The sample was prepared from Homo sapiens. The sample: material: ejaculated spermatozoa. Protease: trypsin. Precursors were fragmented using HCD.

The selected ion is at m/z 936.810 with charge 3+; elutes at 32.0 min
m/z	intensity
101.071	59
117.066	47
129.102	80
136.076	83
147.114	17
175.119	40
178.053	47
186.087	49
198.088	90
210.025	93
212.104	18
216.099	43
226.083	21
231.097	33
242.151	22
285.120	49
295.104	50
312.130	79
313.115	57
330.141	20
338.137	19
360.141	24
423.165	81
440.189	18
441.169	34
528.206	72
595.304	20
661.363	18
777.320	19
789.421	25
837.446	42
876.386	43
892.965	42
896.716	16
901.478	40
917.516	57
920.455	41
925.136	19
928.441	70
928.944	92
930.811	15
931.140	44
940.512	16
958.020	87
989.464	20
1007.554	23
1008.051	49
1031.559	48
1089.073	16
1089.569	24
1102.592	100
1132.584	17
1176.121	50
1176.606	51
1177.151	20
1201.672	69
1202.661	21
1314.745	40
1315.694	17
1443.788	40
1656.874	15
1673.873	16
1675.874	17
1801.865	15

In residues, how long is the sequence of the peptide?
It contains 25 residues.

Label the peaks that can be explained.
- 147.114: y1 +K
- 661.363: y5
- 789.421: y6 +Q
- 917.516: y7 +K
- 1031.559: y8 +N
- 1102.592: y9 +A
- 1201.672: y10 +V
- 1314.745: y11 +L
- 1443.788: y12 +E
- 1673.873: y14 +TE
- 837.446: y14^2+
- 901.478: y15^2+ +Q
- 958.020: y16^2+ +L
- 1007.554: y17^2+ +V
- 1089.073: y18^2+ +Y
- 1132.584: y19^2+ +S
- 1176.121: y20^2+ +S
- 186.087: b2 +QG
- 330.141: b4 +GS
- 129.102: y1-18
- 1656.874: y14-17
- 892.965: y15-17^2+
- 226.083: b3-17
- 312.130: b4-18
- 313.115: b4-17
- 440.189: b5-18
- 441.169: b5-17
- 528.206: b6-17
- 777.320: b8-18
- 876.386: b9-18
- 989.464: b10-18
- 101.071: a1
- 930.811: parent-18^3+
- 931.140: parent-17^3+
- 198.088: internal-SQ-18
- 216.099: internal-SQ
- 231.097: internal-TE
- 242.151: internal-LQ
- 338.137: internal-SSY
- 360.141: internal-TEE
- 136.076: imm. Y
- 1008.051: y17^2+ iso1
- 1089.569: y18^2+ iso1

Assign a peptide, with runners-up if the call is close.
{"QGGSQSSYVLQTEELVANKQQRETK": "high"}